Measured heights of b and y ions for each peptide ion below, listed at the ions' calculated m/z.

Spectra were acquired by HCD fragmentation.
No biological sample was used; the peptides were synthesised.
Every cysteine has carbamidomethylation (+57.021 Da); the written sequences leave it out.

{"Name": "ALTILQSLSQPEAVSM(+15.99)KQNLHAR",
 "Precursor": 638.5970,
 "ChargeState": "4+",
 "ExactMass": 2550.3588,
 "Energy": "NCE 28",
 "MZ": [175.12, 185.13, 246.16, 286.18, 383.21, 399.26, 433.75, 496.30, 499.59, 507.27, 512.34, 542.28, 550.79, 571.29, 600.32, 608.98, 610.34, 635.84, 637.99, 640.40, 680.68, 700.36, 718.38, 727.43, 738.40, 748.89, 789.75, 812.91, 840.52, 856.43, 912.97, 956.49, 1020.52, 1077.06, 1100.56],
 "rel_int": [1, 16, 2, 18, 2, 11, 1, 1, 44, 1, 7, 1, 6, 3, 7, 2, 2, 14, 5, 3, 9, 5, 10, 4, 2, 100, 2, 6, 1, 22, 7, 22, 5, 3, 2],
 "label": ["y1", "b2", "y2", "b3", "y3", "b4", "y7^2+", "y4", "y13^3+", "y8^2+", "b5", "y14^3+", "y9^2+", "y15^3+", "y10^2+", "y16^3+", "y5", "y11^2+", "y17^3+", "b6", "y18^3+", "y12^2+", "y19^3+", "b7", "y6", "y13^2+", "y21^3+", "y14^2+", "b8", "y15^2+", "y16^2+", "y17^2+", "y18^2+", "y19^2+", "y9"]}

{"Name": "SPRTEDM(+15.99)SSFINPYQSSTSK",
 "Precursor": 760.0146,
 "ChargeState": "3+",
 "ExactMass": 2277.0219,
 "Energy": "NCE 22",
 "MZ": [147.11, 234.14, 335.19, 341.19, 417.18, 422.22, 449.22, 460.69, 504.21, 506.24, 509.26, 562.78, 571.28, 577.74, 634.28, 636.32, 637.32, 679.83, 686.31, 691.31, 723.35, 739.83, 800.38, 821.36, 833.35, 854.38, 885.39, 897.43, 920.38, 928.91, 972.43, 1007.41, 1011.47, 1124.56, 1154.48, 1267.56, 1271.63, 1381.61],
 "rel_int": [1, 2, 3, 2, 6, 4, 35, 4, 10, 35, 9, 10, 2, 37, 46, 5, 5, 1, 3, 58, 1, 4, 7, 2, 4, 1, 6, 100, 5, 3, 2, 15, 76, 19, 33, 16, 7, 11],
 "label": ["y1", "y2", "y3", "b3", "b7^2+", "y4", "y8^2+", "b8^2+", "b9^2+", "y9^2+", "y5", "y10^2+", "b5", "b10^2+", "b11^2+", "y11^2+", "y6", "y12^2+", "b6", "b12^2+", "y13^2+", "b13^2+", "y7", "b14^2+", "b7", "y15^2+", "b15^2+", "y8", "b8", "b16^2+", "b17^2+", "b9", "y9", "y10", "b10", "b11", "y11", "b12"]}

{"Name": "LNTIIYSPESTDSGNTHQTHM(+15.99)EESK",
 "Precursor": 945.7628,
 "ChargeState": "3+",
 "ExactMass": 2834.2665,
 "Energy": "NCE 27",
 "MZ": [228.13, 329.18, 442.27, 492.23, 555.35, 718.41, 751.32, 859.36, 902.87, 1015.92, 1059.44, 1140.97, 1197.51, 1254.05, 1304.58, 1501.63],
 "rel_int": [12, 26, 17, 2, 3, 2, 3, 2, 8, 80, 60, 100, 81, 17, 12, 3],
 "label": ["b2", "b3", "b4", "y4", "b5", "b6", "y13^2+", "y15^2+", "y16^2+", "y18^2+", "y19^2+", "y20^2+", "y21^2+", "y22^2+", "y23^2+", "y13"]}

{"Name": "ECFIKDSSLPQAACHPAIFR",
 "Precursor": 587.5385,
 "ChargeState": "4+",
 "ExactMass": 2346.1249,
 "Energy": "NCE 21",
 "MZ": [175.12, 290.08, 302.18, 423.22, 450.73, 460.91, 484.21, 486.25, 521.77, 540.76, 550.23, 585.80, 599.97, 603.36, 634.32, 637.67, 686.69, 734.38, 967.42, 1080.50],
 "rel_int": [1, 3, 2, 100, 2, 4, 3, 4, 9, 5, 2, 6, 2, 2, 97, 1, 8, 2, 5, 9],
 "label": ["y1", "b2", "y5^2+", "y11^3+", "y7^2+", "y12^3+", "b8^2+", "y8^2+", "y9^2+", "b9^2+", "b4", "y10^2+", "y16^3+", "y5", "y11^2+", "y17^3+", "y18^3+", "y13^2+", "b8", "b9"]}

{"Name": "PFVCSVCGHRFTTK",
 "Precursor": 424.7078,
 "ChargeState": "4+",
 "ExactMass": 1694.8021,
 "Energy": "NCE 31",
 "MZ": [147.11, 245.13, 248.16, 336.17, 344.20, 395.22, 423.73, 503.75, 553.28, 591.26, 596.80, 676.81, 789.44, 846.46],
 "rel_int": [41, 41, 16, 10, 23, 14, 21, 100, 11, 16, 15, 12, 4, 5],
 "label": ["y1", "b2", "y2", "y8^3+", "b3", "y6^2+", "y7^2+", "y8^2+", "y9^2+", "b5", "y10^2+", "y11^2+", "y6", "y7"]}

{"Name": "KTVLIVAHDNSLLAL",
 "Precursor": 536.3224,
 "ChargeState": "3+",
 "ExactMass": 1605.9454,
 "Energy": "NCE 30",
 "MZ": [132.10, 203.14, 230.15, 442.30, 546.31, 555.39, 589.83, 646.37, 689.41, 702.91, 1178.65, 1291.74],
 "rel_int": [100, 51, 4, 4, 11, 8, 58, 40, 7, 15, 4, 3],
 "label": ["y1", "y2", "b2", "b4", "b10^2+", "b5", "b11^2+", "b12^2+", "y13^2+", "b13^2+", "b11", "b12"]}

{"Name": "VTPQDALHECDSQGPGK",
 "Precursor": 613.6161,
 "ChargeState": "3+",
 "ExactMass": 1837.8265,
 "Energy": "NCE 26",
 "MZ": [147.11, 201.12, 301.19, 358.21, 557.73, 573.30, 649.79, 688.33, 707.31, 771.34, 819.86, 848.36, 870.39, 977.40, 1114.46],
 "rel_int": [3, 23, 1, 3, 1, 3, 2, 1, 12, 8, 100, 3, 4, 3, 3],
 "label": ["y1", "b2", "y3", "y4", "y10^2+", "y6", "y12^2+", "y7", "y13^2+", "y14^2+", "y15^2+", "y8", "y16^2+", "y9", "y10"]}

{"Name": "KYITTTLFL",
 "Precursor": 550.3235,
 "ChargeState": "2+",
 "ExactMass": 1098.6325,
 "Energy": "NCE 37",
 "MZ": [132.10, 279.17, 292.17, 405.25, 411.24, 506.30, 607.34, 708.39, 821.48, 968.55],
 "rel_int": [75, 100, 8, 34, 3, 20, 14, 53, 41, 4],
 "label": ["y1", "y2", "b2", "b3", "b7^2+", "b4", "b5", "b6", "b7", "b8"]}

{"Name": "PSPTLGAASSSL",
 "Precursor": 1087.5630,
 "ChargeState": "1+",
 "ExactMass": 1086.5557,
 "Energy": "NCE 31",
 "MZ": [185.09, 282.14, 383.19, 393.20, 464.24, 496.28, 553.30, 592.29, 624.34, 695.37, 705.38, 782.40, 869.44, 903.48, 956.47, 990.51],
 "rel_int": [16, 6, 37, 5, 7, 28, 24, 14, 52, 54, 18, 25, 9, 100, 11, 5],
 "label": ["b2", "b3", "b4", "y4", "y5", "b5", "b6", "y7", "b7", "b8", "y8", "b9", "b10", "y10", "b11", "y11"]}

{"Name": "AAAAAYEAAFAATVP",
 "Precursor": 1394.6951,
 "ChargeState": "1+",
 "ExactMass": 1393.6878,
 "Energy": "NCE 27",
 "MZ": [356.19, 519.26, 648.30, 719.34, 790.37, 937.44, 1008.48, 1079.52],
 "rel_int": [14, 18, 48, 74, 100, 94, 88, 23],
 "label": ["b5", "b6", "b7", "b8", "b9", "b10", "b11", "b12"]}

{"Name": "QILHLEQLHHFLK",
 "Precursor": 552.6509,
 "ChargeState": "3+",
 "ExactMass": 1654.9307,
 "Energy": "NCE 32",
 "MZ": [147.11, 242.15, 260.20, 341.20, 407.27, 461.77, 526.29, 544.32, 556.81, 582.83, 625.34, 651.36, 681.38, 698.88, 707.90, 734.42, 755.42, 764.44, 794.47, 922.53, 1051.57, 1164.65],
 "rel_int": [67, 21, 26, 19, 23, 4, 15, 43, 4, 35, 6, 100, 42, 13, 57, 15, 11, 4, 19, 16, 24, 27],
 "label": ["y1", "b2", "y2", "y5^2+", "y3", "y7^2+", "y8^2+", "y4", "b9^2+", "y9^2+", "b10^2+", "y10^2+", "y5", "b11^2+", "y11^2+", "b6", "b12^2+", "y12^2+", "y6", "y7", "y8", "y9"]}

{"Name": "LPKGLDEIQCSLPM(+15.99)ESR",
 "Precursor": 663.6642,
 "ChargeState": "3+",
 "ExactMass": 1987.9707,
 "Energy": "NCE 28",
 "MZ": [175.12, 211.14, 262.15, 318.14, 339.24, 374.69, 377.21, 391.19, 433.75, 497.78, 498.22, 509.34, 538.23, 562.25, 577.80, 621.31, 624.37, 635.28, 748.37, 753.41, 835.40, 866.50, 938.45, 994.56, 1154.59, 1241.62, 1354.70],
 "rel_int": [6, 4, 4, 35, 2, 3, 4, 5, 3, 5, 3, 2, 3, 4, 2, 7, 3, 100, 11, 26, 22, 21, 3, 10, 2, 5, 4],
 "label": ["y1", "b2", "y2", "y5^2+", "b3", "y6^2+", "b7^2+", "y3", "b8^2+", "b9^2+", "y8^2+", "b5", "y4", "y9^2+", "b10^2+", "b11^2+", "b6", "y5", "y6", "b7", "y7", "b8", "y16^2+", "b9", "b10", "b11", "b12"]}